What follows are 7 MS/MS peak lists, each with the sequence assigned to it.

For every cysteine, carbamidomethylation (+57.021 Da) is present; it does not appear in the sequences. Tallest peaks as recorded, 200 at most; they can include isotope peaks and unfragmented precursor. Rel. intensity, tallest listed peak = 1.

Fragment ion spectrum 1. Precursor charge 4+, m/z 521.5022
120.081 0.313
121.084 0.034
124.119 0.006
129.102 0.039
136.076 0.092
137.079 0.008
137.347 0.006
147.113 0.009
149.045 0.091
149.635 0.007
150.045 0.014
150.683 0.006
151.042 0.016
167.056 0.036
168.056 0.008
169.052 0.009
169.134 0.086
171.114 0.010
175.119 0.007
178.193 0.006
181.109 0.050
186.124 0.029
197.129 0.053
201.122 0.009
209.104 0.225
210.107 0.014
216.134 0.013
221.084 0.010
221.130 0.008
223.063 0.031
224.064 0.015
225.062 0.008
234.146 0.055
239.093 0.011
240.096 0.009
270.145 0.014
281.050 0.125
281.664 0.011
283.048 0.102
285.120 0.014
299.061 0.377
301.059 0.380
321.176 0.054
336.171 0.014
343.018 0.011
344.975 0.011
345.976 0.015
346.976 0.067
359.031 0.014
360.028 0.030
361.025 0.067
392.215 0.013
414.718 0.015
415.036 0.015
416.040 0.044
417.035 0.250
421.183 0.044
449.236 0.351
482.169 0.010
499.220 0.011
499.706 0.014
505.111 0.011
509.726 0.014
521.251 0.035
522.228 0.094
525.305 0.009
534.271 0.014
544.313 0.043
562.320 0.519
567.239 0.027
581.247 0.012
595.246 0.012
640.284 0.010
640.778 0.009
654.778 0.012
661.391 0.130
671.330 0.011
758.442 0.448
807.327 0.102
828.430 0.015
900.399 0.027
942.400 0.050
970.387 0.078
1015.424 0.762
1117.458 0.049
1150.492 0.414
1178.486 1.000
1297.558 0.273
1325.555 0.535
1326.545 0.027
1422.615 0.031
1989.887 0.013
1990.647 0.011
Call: HAPDIHNDDYFPVLGASSK - almost certain, 99%
What each peak is:
m/z 1178.486: b10
m/z 1015.424: b9
m/z 1325.555: b11
m/z 562.320: y6
m/z 758.442: y8
m/z 1150.492: a10
m/z 449.236: y5
m/z 120.081: imm F
m/z 1297.558: a11
m/z 209.104: b2
m/z 661.391: y7
m/z 136.076: imm Y
m/z 169.134: int. PV-CO
m/z 234.146: y2
m/z 321.176: y3
m/z 197.129: int. PV
m/z 181.109: a2
m/z 421.183: b4
m/z 544.313: y6-H2O
m/z 129.102: y1-H2O
m/z 121.084: imm F iso1
m/z 1422.615: b12
m/z 900.399: b8
m/z 336.171: b6(2+)
m/z 534.271: b5
m/z 210.107: b2 iso1
m/z 499.706: b9-NH3(2+)
m/z 216.134: y2-H2O
m/z 392.215: y4
m/z 281.664: y6(2+)
m/z 671.330: b6
m/z 171.114: int. LG
m/z 525.305: int. PVLGAS
m/z 147.113: y1
m/z 137.079: imm Y iso1

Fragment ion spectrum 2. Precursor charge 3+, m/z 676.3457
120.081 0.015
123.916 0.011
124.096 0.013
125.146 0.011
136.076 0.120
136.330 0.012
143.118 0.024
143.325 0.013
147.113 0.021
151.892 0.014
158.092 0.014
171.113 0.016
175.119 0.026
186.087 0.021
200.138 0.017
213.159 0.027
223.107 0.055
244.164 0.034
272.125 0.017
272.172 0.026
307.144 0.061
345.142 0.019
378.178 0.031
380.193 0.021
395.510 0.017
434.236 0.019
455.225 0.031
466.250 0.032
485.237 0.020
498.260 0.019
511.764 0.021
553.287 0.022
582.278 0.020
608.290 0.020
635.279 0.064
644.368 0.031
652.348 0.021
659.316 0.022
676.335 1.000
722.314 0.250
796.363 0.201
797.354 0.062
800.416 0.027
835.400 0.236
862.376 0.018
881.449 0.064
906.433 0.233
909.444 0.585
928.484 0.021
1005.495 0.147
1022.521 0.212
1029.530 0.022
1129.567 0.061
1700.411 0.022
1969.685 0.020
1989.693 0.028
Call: GTAHVDSAGIIVAISEQACK - almost certain, 99%
What each peak is:
m/z 909.444: b10
m/z 722.314: y6
m/z 835.400: y7
m/z 906.433: y8
m/z 1022.521: b11
m/z 796.363: b9
m/z 1005.495: y9
m/z 881.449: a10
m/z 635.279: y5
m/z 307.144: y2
m/z 455.225: b10(2+)
m/z 378.178: y3
m/z 644.368: b14-H2O(2+)
m/z 213.159: int. IV
m/z 143.118: int. GI-CO
m/z 511.764: b11(2+)
m/z 147.113: y1
m/z 345.142: int. SEQ
m/z 171.113: int. GI

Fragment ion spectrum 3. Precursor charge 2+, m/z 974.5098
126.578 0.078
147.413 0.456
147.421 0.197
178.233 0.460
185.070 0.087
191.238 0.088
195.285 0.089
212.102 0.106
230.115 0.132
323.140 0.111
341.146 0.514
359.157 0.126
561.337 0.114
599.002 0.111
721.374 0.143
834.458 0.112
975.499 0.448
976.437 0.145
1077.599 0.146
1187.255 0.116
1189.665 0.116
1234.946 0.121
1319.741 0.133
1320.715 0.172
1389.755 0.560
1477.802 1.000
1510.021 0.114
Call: ETQLSAEIELLETDTKK - highly likely, 90%
What each peak is:
m/z 1389.755: y12
m/z 341.146: b3-H2O
m/z 721.374: y6
m/z 359.157: b3
m/z 1189.665: y10
m/z 834.458: y7

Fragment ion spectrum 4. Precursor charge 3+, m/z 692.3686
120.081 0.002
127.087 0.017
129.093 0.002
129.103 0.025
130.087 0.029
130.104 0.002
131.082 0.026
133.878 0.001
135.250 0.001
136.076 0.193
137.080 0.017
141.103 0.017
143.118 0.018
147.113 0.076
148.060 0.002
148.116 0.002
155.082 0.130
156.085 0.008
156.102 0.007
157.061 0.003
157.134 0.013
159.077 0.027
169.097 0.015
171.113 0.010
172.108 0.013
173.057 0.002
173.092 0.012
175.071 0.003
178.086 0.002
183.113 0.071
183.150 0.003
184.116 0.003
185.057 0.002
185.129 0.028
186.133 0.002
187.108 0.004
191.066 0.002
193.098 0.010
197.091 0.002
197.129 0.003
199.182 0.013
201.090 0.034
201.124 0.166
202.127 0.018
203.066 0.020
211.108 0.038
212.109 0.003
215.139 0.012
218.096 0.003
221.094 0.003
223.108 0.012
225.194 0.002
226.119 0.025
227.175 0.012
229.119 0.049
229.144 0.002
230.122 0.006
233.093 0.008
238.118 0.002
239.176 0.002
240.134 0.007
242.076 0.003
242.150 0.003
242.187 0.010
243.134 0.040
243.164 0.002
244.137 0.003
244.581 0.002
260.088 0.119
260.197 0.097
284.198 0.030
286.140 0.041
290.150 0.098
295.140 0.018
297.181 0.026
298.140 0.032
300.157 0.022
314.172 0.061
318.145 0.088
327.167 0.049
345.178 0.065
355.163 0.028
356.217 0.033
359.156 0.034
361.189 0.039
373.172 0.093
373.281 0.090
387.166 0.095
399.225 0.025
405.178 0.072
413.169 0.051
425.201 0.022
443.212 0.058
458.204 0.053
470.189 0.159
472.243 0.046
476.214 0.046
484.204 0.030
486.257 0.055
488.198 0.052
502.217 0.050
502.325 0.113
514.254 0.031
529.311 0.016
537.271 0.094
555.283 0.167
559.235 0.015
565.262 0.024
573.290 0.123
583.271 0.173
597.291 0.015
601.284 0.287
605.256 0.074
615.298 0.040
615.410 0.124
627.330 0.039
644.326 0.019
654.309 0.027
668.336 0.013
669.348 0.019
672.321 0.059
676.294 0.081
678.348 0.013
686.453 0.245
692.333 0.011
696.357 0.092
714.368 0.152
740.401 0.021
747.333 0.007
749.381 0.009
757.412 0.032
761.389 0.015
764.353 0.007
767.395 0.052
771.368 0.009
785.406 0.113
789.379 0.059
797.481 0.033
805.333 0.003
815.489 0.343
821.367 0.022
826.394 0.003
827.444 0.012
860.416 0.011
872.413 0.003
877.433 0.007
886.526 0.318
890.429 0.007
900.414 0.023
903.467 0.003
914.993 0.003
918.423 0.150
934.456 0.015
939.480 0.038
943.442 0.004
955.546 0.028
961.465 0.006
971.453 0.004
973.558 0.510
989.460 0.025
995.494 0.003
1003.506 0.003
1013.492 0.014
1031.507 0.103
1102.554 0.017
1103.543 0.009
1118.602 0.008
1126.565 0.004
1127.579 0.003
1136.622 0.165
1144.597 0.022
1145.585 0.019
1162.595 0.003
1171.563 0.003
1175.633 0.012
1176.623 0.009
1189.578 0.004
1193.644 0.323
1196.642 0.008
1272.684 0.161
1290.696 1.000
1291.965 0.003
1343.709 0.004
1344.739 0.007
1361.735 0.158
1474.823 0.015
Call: EVSDGIIAPGYSAEALEILK - almost certain, 99%
What each peak is:
m/z 1290.696: y12
m/z 973.558: y9
m/z 815.489: y7
m/z 1193.644: y11
m/z 886.526: y8
m/z 601.284: b6
m/z 136.076: imm Y
m/z 583.271: b6-H2O
m/z 201.124: a2
m/z 1136.622: y10
m/z 1272.684: y12-H2O
m/z 470.189: b5-H2O
m/z 1361.735: y13
m/z 714.368: b7
m/z 155.082: int. PG
m/z 615.410: y5
m/z 573.290: a6
m/z 260.088: int. SDG
m/z 785.406: b8
m/z 502.325: y4
m/z 260.197: y2
m/z 373.172: int. SDGI
m/z 696.357: b7-H2O
m/z 373.281: y3
m/z 318.145: int. PGY
m/z 147.113: y1
m/z 605.256: int. PGYSAE
m/z 405.178: int. PGYS
m/z 314.172: int. EAL
m/z 443.212: int. EALE
m/z 767.395: b8-H2O
m/z 488.198: b5
m/z 413.169: b4-H2O
m/z 229.119: b2
m/z 476.214: int. PGYSA
m/z 286.140: int. DGI
m/z 243.134: int. LE
m/z 211.108: b2-H2O
m/z 939.480: b10
m/z 359.156: int. VSDG
m/z 356.217: int. LEI
m/z 797.481: y7-H2O
m/z 298.140: b3-H2O
m/z 757.412: a8
m/z 284.198: int. GII
m/z 130.087: y1-NH3
m/z 185.129: int. IA
m/z 955.546: y9-H2O
m/z 159.077: int. SA
m/z 131.082: int. SA-CO
m/z 226.119: int. APG
m/z 399.225: int. DGII
m/z 129.103: y1-H2O
m/z 203.066: int. SD
m/z 202.127: a2 iso1
m/z 143.118: int. GI-CO
m/z 137.080: imm Y iso1
m/z 141.103: int. AP-CO
m/z 127.087: int. PG-CO
m/z 1474.823: y14
m/z 169.097: int. AP
m/z 157.134: int. IA-CO
m/z 199.182: int. II-CO
m/z 215.139: int. LE-CO
m/z 1175.633: y11-H2O
m/z 227.175: int. II
m/z 171.113: int. GI
m/z 242.187: y2-H2O
m/z 193.098: int. GY-CO
m/z 1118.602: y10-H2O
m/z 156.085: int. PG iso1
m/z 230.122: b2 iso1
m/z 187.108: int. VS
m/z 1189.578: b12
m/z 1171.563: b12-H2O
m/z 914.993: y18-H2O(2+)
m/z 175.071: int. SD-CO
m/z 244.137: int. LE iso1
m/z 212.109: b2-H2O iso1
m/z 221.094: int. GY
m/z 242.076: int. SDG-H2O
m/z 173.057: int. DG
m/z 185.057: int. SD-H2O
m/z 148.116: y1 iso1
m/z 186.133: int. IA iso1
m/z 130.104: y1-H2O iso1

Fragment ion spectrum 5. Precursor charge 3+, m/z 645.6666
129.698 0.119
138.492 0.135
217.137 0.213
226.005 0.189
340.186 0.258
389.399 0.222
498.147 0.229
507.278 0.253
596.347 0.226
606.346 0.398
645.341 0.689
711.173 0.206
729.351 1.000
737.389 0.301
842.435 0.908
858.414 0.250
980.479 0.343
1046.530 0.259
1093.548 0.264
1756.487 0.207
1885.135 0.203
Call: DRDGTIALLDQMVGTTTK - highly likely, 90%
What each peak is:
m/z 729.351: b7
m/z 842.435: b8
m/z 606.346: y6
m/z 980.479: y9
m/z 737.389: y7
m/z 1093.548: y10
m/z 507.278: y5

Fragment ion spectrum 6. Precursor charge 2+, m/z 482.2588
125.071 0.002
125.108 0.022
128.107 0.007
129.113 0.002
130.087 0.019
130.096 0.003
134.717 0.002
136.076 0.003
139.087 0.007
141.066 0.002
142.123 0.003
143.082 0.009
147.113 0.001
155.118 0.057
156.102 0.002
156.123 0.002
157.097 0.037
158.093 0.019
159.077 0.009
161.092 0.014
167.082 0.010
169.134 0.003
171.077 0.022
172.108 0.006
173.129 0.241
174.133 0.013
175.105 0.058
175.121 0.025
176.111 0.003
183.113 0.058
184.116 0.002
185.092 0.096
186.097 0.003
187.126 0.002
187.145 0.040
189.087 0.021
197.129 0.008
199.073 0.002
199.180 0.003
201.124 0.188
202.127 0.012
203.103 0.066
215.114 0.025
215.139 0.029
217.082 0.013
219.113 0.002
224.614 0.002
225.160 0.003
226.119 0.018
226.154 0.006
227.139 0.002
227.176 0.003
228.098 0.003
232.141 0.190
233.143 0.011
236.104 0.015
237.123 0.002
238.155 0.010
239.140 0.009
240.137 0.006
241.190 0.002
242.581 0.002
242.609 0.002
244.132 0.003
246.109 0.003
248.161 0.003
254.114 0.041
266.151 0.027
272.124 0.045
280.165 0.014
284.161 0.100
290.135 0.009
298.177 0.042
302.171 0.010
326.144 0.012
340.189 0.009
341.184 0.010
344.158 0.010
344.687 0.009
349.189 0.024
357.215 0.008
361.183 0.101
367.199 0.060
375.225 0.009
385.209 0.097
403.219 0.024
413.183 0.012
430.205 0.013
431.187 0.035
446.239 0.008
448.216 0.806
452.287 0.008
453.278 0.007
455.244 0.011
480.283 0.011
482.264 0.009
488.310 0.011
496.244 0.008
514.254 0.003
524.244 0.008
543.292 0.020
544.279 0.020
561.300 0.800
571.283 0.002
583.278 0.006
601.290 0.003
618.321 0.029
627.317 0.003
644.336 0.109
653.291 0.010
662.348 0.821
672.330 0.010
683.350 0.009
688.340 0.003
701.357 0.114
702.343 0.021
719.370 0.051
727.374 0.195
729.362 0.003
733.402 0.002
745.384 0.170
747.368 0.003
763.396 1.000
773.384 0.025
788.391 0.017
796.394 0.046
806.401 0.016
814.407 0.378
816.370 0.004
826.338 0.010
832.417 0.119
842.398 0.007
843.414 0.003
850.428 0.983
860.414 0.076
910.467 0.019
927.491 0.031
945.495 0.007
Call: LSTTLSEGR - almost certain, 99%
What each peak is:
m/z 763.396: y7
m/z 850.428: y8
m/z 662.348: y6
m/z 448.216: y4
m/z 561.300: y5
m/z 173.129: a2
m/z 232.141: y2
m/z 201.124: b2
m/z 745.384: y7-H2O
m/z 832.417: y8-H2O
m/z 644.336: y6-H2O
m/z 361.183: y3
m/z 284.161: b3-H2O
m/z 385.209: b4-H2O
m/z 185.092: int. TT-H2O
m/z 203.103: int. TT
m/z 183.113: b2-H2O
m/z 272.124: int. STT-H2O
m/z 187.145: int. TL-CO
m/z 431.187: y4-NH3
m/z 215.139: int. TL
m/z 215.114: y2-NH3
m/z 175.121: y1
m/z 403.219: b4
m/z 171.077: int. ST-H2O
m/z 189.087: int. ST
m/z 544.279: y5-NH3
m/z 543.292: y5-H2O
m/z 158.093: y1-NH3
m/z 161.092: int. ST-CO
m/z 430.205: y4-H2O
m/z 217.082: int. SE
m/z 174.133: a2 iso1
m/z 202.127: b2 iso1
m/z 233.143: y2 iso1
m/z 344.158: y3-NH3
m/z 302.171: b3
m/z 290.135: int. STT
m/z 375.225: a4
m/z 197.129: int. TL-H2O
m/z 186.097: int. TT-H2O iso1
m/z 129.113: imm R
m/z 184.116: b2-H2O iso1
m/z 199.073: int. SE-H2O
m/z 224.614: y4(2+)

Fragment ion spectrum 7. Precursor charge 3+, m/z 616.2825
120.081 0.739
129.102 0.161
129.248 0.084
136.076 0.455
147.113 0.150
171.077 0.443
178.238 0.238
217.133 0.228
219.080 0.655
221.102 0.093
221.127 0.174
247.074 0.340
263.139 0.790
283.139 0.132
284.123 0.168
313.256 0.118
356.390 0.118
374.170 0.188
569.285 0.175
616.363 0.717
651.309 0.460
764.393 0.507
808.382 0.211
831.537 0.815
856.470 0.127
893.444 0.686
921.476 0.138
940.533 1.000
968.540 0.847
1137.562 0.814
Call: DMAQTYPFELDNFQK - highly likely, 90%
What each peak is:
m/z 1137.562: y9
m/z 120.081: imm F
m/z 893.444: y7
m/z 219.080: a2
m/z 764.393: y6
m/z 651.309: y5
m/z 136.076: imm Y
m/z 247.074: b2
m/z 374.170: int. PFE
m/z 569.285: y9(2+)
m/z 129.102: y1-H2O
m/z 147.113: y1

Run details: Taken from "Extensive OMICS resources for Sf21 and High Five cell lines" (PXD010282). Organisms in this study: Spodoptera frugiperda and Trichoplusia ni. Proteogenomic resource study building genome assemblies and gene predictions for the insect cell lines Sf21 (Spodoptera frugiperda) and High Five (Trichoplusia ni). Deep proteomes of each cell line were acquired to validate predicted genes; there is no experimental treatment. Peptides were produced with trypsin as the protease. Multiply charged fragments may be listed at their singly charged m/z, since the data were charge-deconvoluted.